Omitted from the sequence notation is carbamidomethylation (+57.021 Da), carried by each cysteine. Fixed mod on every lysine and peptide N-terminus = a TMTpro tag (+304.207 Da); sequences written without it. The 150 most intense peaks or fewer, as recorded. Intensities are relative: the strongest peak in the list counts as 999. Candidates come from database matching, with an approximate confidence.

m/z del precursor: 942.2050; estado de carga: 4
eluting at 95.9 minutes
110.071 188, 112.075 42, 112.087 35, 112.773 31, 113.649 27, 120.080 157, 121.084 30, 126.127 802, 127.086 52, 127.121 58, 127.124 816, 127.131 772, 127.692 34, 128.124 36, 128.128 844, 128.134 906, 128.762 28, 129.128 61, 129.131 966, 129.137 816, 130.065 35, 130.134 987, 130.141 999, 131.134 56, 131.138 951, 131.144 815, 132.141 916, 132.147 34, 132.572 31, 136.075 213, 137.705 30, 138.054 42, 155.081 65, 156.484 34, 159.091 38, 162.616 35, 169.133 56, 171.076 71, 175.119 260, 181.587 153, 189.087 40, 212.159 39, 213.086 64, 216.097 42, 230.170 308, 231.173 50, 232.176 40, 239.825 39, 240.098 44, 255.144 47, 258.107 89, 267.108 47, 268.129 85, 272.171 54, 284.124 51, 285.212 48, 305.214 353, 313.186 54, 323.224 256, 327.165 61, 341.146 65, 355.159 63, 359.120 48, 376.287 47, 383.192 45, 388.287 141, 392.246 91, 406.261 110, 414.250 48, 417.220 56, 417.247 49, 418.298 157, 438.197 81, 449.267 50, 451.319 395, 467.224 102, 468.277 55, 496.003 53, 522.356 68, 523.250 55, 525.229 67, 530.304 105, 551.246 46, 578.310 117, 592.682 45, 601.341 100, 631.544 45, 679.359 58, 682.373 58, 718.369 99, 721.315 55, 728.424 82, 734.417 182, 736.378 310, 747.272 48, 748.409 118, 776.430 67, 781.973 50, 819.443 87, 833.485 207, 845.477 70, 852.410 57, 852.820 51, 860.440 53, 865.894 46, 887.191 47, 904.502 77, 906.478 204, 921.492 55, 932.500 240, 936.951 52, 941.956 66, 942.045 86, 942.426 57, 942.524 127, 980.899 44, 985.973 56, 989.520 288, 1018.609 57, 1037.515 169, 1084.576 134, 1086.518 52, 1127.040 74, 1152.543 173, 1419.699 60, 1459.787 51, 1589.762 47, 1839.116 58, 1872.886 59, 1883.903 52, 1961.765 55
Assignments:
175.119: y1 +R
530.304: y5
601.341: y6 +A
748.409: y7 +F
819.443: y8 +A
906.478: y9 +S
1037.515: y10 +M
1152.543: y11 +D
1419.699: y14 +PGI
1589.762: y16 +P[+15.9949]G
1872.886: y19 +P[+15.9949]GP[+15.9949]
936.951: y19²⁺
1127.040: y23²⁺
392.246: b1 +S
449.267: b2 +G
578.310: b3 +E
679.359: b4 +T
736.378: b5 +G
932.500: b7 +PV
989.520: b8 +G
718.369: b5-H2O
904.502: a7
240.098: P[+15.9949]GS-H2O internal
258.107: P[+15.9949]GS internal
268.129: PGP[+15.9949] internal
284.124: GP[+15.9949]P[+15.9949] internal
341.146: GP[+15.9949]P[+15.9949]G internal
355.159: P[+15.9949]GSP internal
383.192: VGP[+15.9949]P[+15.9949] internal
438.197: PGP[+15.9949]P[+15.9949]G internal
525.229: P[+15.9949]P[+15.9949]GSPG internal
551.246: P[+15.9949]P[+15.9949]GPP[+15.9949]G internal
112.087: R-NH3 immonium
120.080: F immonium
305.214: whole tag
126.127: tag reporter
127.121: tag reporter
127.124: tag reporter
127.131: tag reporter
128.124: tag reporter
128.128: tag reporter
128.134: tag reporter
129.128: tag reporter
129.131: tag reporter
129.137: tag reporter
130.134: tag reporter
130.141: tag reporter
131.134: tag reporter
131.138: tag reporter
131.144: tag reporter
132.141: tag reporter
132.147: tag reporter
121.084: F immonium 13C
Proposed sequence: SGETGPVGP[+15.9949]P[+15.9949]GSPGP[+15.9949]P[+15.9949]GPP[+15.9949]GP[+15.9949]P[+15.9949]GPGIDMSAFAGLGQR (35%)
Neutral mass: 3764.791 Da

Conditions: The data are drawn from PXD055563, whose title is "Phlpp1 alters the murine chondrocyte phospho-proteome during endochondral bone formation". Material from Mus musculus was analysed. Sample conditions: material: chondrocytes; extract: total protein (unenriched); fraction: 01. The digesting enzyme was trypsin. Mass spectrometer: Orbitrap Fusion Lumos.